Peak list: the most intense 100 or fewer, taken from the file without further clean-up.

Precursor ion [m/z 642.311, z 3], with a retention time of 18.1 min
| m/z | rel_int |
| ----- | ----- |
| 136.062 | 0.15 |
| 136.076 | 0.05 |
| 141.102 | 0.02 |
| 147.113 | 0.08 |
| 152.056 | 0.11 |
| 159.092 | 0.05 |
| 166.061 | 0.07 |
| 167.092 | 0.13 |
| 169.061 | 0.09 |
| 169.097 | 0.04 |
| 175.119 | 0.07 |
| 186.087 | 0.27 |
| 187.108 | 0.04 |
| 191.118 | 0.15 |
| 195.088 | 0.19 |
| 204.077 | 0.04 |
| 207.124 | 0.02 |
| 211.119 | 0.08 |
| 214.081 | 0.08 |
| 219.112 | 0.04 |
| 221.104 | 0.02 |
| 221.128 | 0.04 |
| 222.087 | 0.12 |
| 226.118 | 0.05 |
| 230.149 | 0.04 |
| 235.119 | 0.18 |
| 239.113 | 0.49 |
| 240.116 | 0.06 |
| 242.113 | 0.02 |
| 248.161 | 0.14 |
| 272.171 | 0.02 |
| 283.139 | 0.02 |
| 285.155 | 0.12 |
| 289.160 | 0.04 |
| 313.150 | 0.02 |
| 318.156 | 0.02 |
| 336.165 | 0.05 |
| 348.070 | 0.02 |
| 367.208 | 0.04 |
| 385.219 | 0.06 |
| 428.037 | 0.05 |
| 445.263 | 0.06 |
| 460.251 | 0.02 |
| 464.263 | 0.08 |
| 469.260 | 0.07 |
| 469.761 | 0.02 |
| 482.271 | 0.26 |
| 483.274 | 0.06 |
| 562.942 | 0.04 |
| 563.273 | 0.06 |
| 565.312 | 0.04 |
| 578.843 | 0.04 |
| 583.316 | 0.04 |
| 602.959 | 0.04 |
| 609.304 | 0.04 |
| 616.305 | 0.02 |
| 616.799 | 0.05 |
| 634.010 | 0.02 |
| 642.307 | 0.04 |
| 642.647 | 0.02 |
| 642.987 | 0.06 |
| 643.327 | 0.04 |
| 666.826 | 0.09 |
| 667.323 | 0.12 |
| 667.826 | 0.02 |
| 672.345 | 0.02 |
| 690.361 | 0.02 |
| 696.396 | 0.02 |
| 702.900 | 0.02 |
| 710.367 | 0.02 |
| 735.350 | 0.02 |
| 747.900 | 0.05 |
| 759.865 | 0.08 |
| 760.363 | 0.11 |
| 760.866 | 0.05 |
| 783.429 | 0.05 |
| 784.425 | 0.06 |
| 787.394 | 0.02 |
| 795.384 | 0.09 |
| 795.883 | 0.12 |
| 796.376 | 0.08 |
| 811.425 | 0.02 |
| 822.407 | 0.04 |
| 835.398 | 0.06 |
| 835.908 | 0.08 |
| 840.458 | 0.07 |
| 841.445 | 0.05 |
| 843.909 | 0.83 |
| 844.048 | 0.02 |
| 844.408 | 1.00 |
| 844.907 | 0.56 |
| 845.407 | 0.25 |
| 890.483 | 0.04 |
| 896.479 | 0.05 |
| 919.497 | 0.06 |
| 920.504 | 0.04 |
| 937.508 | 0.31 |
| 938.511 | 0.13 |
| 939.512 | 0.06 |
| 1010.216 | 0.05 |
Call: THPAWTGGNAQLMDRGGR 90%
Elemental formula: C80H125N29O25S | Calculated monoisotopic mass: 1923.9122 Da | Intensity explained: 49% | Bonds covered: 8 of 17 | Protein: Large ribosomal subunit protein bL31 (rpmE, B8H4M5) | Location: 43-60 | Measured neutral mass: 1923.911 Da | Stretches of unproven order: T1-H2, G7-D14
Peak identities: Imm-W at 159.09 | y1 at 175.12 | a2 at 211.12 | b2-H2O at 221.10 | b2 at 239.11 | b2 isotope at 240.12 | y3 at 289.16 | b3-H2O at 318.16 | b3 at 336.17 | y4 at 445.26 | y16^3+ at 562.94 | y16^3+ isotope at 563.27 | y12^2+ at 616.31 | precursor^3+ at 642.31 | precursor^3+ isotope at 642.65 | y13^2+ at 666.83 | y13^2+ isotope at 667.32 | y13^2+ 2nd isotope at 667.83 | y14^2+ at 759.87 | y14^2+ isotope at 760.36 | y14^2+ 2nd isotope at 760.87 | y7-NH3 at 787.39 | y15^2+ at 795.38 | y15^2+ isotope at 795.88 | y16-NH3^2+ at 835.40 | y16^2+ at 843.91 | y16^2+ isotope at 844.41 | y16^2+ 2nd isotope at 844.91 | y16^2+ 3rd isotope at 845.41

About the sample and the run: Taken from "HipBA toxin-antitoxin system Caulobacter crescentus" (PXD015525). Organism(s): Caulobacter vibrioides NA1000. Sample conditions: strain: NA1000; material: cells; genotype: wild type; time: exponential phase; medium: PYE; extract: SCX fraction, IMAC phosphopeptide enrichment. The digesting enzyme was trypsin. Recorded with HCD fragmentation (instrument: Q Exactive).